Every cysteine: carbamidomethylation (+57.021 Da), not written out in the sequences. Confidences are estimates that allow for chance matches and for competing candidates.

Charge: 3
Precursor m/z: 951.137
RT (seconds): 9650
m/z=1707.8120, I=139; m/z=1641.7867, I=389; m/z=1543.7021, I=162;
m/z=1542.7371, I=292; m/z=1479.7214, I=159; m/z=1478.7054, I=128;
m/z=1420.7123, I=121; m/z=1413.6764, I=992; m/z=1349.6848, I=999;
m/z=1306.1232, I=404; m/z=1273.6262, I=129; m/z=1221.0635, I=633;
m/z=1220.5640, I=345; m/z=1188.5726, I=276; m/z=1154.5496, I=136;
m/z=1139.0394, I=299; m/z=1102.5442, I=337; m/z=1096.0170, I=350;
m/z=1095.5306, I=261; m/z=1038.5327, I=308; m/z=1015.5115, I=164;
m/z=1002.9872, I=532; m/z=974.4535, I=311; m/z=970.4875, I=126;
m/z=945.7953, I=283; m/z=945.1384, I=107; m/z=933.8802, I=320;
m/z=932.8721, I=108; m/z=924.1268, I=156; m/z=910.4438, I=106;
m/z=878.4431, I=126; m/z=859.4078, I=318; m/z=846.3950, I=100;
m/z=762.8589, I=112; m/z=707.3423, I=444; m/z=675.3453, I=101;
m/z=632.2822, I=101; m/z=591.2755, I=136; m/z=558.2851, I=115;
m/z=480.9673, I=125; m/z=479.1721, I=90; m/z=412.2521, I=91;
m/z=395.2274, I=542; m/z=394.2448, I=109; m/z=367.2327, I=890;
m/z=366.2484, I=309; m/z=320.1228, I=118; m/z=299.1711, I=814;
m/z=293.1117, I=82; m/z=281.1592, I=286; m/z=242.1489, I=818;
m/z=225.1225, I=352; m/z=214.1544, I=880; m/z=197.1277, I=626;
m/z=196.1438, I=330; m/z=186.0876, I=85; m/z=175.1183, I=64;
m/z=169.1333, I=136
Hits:
1) QLGIYSSVGQLYEPVDKDQVM(ox)FYR (99%)
Calculated mass: 2850.3898 Da | Bond coverage: 11 of 23 | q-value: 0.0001 | Species: Pseudomonas aeruginosa | Precursor neutral mass: 2850.389 Da
Assignments: 169.13 int PV-CO, 175.12 y1, 186.09 int GQ, 197.13 int PV, 214.15 a2, 225.12 b2-NH3, 242.15 b2, 281.16 b3-H2O, 293.11 int YE, 299.17 b3, 394.24 b4-H2O, 395.23 b4-NH3, 412.25 b4, 558.29 b5-NH3, 632.28 y4, 675.35 y11-CH4SO^2+, 707.34 y11^2+, 762.86 y12-H2O^2+, 859.41 y6, 910.44 y7-CH4SO, 945.14 precursor-H2O^3+, 1015.51 b10-H2O, 1038.53 y8-CH4SO, 1095.53 y18^2+, 1102.54 y8, 1139.04 y19^2+, 1188.57 y20-CH4SO^2+, 1220.56 y20^2+, 1221.06 y20^2+ isotope, 1349.68 y11-CH4SO, 1413.68 y11, 1420.71 b13-H2O, 1542.74 y12, 1641.79 y13-CH4SO

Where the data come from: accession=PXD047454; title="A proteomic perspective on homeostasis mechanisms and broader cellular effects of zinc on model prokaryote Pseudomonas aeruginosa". The specimen is from Pseudomonas aeruginosa PAO1. Conditions of this sample: material: cells; medium: M9 minimal medium; time: 16 h (mid-log phase). Digestion was done with trypsin. Spectra were acquired on Q Exactive.